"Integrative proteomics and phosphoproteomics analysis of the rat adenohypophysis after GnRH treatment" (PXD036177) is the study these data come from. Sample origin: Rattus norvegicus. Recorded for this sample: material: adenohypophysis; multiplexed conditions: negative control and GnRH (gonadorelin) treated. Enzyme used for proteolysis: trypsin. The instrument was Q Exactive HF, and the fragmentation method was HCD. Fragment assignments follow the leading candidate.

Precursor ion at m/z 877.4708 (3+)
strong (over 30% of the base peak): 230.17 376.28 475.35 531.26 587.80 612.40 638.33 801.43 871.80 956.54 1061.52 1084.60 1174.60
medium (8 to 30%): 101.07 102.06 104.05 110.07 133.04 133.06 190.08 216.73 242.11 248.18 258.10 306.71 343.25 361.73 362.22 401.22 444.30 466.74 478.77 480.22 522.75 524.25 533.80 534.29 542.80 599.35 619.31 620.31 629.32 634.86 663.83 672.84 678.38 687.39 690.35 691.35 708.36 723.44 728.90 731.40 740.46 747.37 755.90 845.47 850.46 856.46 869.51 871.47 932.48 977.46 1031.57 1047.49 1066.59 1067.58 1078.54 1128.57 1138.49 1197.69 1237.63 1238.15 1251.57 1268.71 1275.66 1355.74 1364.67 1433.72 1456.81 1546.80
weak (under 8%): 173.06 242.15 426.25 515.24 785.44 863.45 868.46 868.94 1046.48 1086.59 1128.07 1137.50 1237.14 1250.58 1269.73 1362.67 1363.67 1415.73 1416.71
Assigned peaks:
376.28: y1
475.35: y2
612.40: y3
306.71: y3(2+)
740.46: y4
869.51: y5
956.54: y6
478.77: y6(2+)
1084.60: y7
542.80: y7(2+)
1197.69: y8
599.35: y8(2+)
1268.71: y9
634.86: y9(2+)
1355.74: y10
678.38: y10(2+)
1456.81: y11
728.90: y11(2+)
785.44: y12(2+)
343.25: b1
444.30: b2
687.39: b4
801.43: b5
932.48: b6
1061.52: b7
1174.60: b8
1275.66: b9
1362.67: b10
1433.72: b11
1546.80: b12
1078.54: b17(2+)
1128.07: b18(2+)
723.44: y4-17
362.22: y4-17(2+)
426.25: y5-18(2+)
1066.59: y7-18
1067.58: y7-17
533.80: y7-18(2+)
534.29: y7-17(2+)
871.47: precursor-18(3+)
871.80: precursor-17(3+)
242.15: int(LQ)
101.07: Imm-Q
102.06: Imm-E
104.05: Imm-M
110.07: Imm-H
230.17: cleaved tag
1128.57: b18(2+) isotope
1363.67: b10 isotope
Leading candidate: (+229.16)-LTNENMEITSALQSEQHVK(+229.16), 0.99
Calculated monoisotopic mass: 2629.3787 Da | Precursor mass error: +4.5 ppm | Explained intensity: 63% | Bond coverage: 17 of 18 | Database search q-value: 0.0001 | From protein: Golgin subfamily A member 2 (Golga2, Q62839) | Organism: Rattus norvegicus | Order taken from the database: N3-E4